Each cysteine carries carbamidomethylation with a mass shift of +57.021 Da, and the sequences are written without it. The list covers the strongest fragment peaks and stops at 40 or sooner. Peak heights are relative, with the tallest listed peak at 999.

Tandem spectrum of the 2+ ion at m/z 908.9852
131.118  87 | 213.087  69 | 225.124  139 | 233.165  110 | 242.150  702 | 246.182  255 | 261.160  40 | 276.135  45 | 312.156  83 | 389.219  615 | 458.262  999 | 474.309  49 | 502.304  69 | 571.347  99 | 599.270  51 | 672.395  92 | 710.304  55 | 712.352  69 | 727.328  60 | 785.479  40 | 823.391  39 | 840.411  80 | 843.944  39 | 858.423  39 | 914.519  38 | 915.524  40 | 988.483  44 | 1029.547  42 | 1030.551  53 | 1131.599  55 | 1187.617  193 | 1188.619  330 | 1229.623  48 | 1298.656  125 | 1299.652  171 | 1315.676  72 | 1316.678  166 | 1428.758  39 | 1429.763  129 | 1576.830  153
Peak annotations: 246.18 [y2], 458.26 [y4], 571.35 [y5], 672.40 [y6], 785.48 [y7], 914.52 [y8], 1029.55 [y9], 1187.62 [y11], 1315.68 [y12], 1428.76 [y13], 242.15 [b2], 389.22 [b3], 502.30 [b4], 1298.66 [y12-NH3], 225.12 [b2-NH3], 474.31 [a4], 213.09 [int(PD)], 233.17 [int(FI-CO)], 261.16 [int(FI)], 276.14 [int(QF)], 312.16 [int(PDV)], 915.52 [y8 M+1], 1030.55 [y9 M+1], 1299.65 [y12-NH3 M+1]
Shortlist:
1. IQFIQGTDELTIPDVK (very high)
Formula: C82H133N19O27
Calculated monoisotopic mass: 1815.9618 Da
Precursor error: -3.3 ppm
Bonds covered: 11 of 15
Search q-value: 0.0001
Protein: Photosystem II reaction center Psb28 protein (KIW84_061754, A0A9D5A4L6)
Residues the ladder does not order: I1-Q2, G6-T7, P13-D14, V15-K16

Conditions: The sample derives from Lathyrus oleraceus. The sample: material: chloroplast membrane fraction; extract: sucrose gradient membrane fraction, in-gel tryptic digest. The protein sample was treated with trypsin for digestion. Note that the instrument was Orbitrap Eclipse.